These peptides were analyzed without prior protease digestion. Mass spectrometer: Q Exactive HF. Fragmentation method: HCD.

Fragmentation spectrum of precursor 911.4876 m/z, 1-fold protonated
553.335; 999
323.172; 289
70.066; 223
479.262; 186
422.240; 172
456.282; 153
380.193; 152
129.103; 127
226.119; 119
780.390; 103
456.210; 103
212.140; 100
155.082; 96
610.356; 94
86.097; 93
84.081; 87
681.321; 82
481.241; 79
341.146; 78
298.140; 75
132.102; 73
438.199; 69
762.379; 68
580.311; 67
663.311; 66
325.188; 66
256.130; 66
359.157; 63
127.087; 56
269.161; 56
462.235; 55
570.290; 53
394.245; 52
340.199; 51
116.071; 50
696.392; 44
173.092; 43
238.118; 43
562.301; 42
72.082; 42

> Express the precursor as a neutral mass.
Using (m/z − 1.00728) × 1, the mass is 910.480 Da.

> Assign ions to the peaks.
132.102,y(1) +L
456.282,y(4) +PQV
553.335,y(5) +P
610.356,y(6) +G
359.157,b(4)
456.210,b(5) +P
681.321,b(7) +PQ
780.390,b(8) +V
341.146,b(4)-H2O
438.199,b(5)-H2O
663.311,b(7)-H2O
762.379,b(8)-H2O
173.092,a(2)
127.087,internal GP-CO
155.082,internal GP
226.119,internal PQ
238.118,internal TGP-H2O
256.130,internal TGP
323.172,internal PPQ
325.188,internal PQV
380.193,internal GPPQ
422.240,internal PPQV
70.066,immonium P
72.082,immonium V
86.097,immonium L/I

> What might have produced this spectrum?
AETGPPQVL
Posterior probability: 0.98
Competing matches: none in contention